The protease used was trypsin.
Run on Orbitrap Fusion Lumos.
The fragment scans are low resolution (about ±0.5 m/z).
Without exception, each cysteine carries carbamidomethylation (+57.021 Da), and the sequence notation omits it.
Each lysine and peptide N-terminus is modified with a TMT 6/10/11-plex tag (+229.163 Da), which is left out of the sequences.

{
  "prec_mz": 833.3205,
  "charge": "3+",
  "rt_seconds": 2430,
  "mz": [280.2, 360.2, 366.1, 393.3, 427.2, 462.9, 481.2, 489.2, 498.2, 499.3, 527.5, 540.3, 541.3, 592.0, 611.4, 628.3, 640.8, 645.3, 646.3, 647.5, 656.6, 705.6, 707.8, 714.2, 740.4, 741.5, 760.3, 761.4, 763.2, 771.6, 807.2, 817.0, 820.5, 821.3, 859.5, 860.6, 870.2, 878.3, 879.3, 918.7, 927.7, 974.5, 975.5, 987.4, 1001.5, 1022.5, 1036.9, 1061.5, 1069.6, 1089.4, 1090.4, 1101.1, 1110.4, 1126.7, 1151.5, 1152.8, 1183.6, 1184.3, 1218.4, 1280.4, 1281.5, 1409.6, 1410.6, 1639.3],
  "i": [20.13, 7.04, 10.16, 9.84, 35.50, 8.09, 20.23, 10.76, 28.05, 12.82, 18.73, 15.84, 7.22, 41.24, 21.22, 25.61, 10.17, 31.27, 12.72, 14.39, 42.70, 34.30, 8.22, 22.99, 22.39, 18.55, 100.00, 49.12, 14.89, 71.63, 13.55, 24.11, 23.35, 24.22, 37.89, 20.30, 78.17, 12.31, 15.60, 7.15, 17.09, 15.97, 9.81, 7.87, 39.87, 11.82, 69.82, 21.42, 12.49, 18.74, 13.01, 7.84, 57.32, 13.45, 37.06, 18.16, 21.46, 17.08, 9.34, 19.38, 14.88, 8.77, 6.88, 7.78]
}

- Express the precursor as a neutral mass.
  2496.940 Da, obtained as 3 × (m/z − 1.00728).

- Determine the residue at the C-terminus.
  It is asparagine (N).

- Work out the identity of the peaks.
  {"y6": 760.3, "b12^2": 870.2, "b11-H3PO4^2": 771.6, "b16^2": 1110.4, "y6 13C": 761.4, "b9-H3PO4^2": 656.6, "y7": 859.5, "b7": 1151.5, "y3": 427.2, "b9^2": 705.6, "y5": 645.3, "y4": 498.2, "y5-NH3": 628.3, "b11^2": 820.5, "b10-H3PO4^2": 714.2, "b4": 740.4, "b17^2": 1183.6, "b3": 611.4, "y7 13C": 860.6, "y4-NH3": 481.2, "y2": 280.2, "b8": 1280.4, "y9": 1089.4, "b13^2": 927.7, "y8": 974.5, "b2": 540.3, "b10^2": 763.2, "b8 13C": 1281.5, "y9 13C": 1090.4, "y5 13C": 646.3, "b13-H3PO4^2": 878.3, "b6": 1022.5, "b8^2": 640.8, "b1": 393.3, "y8 13C": 975.5, "y10": 1218.4, "b9": 1409.6, "b15-H3PO4^2": 987.4, "b16-H2O^2": 1101.1, "b2 13C": 541.3, "b9 13C": 1410.6}

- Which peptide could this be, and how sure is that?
  YFAES[Phospho]DEEEDDVDFAM[Oxidation]FN, probability 0.99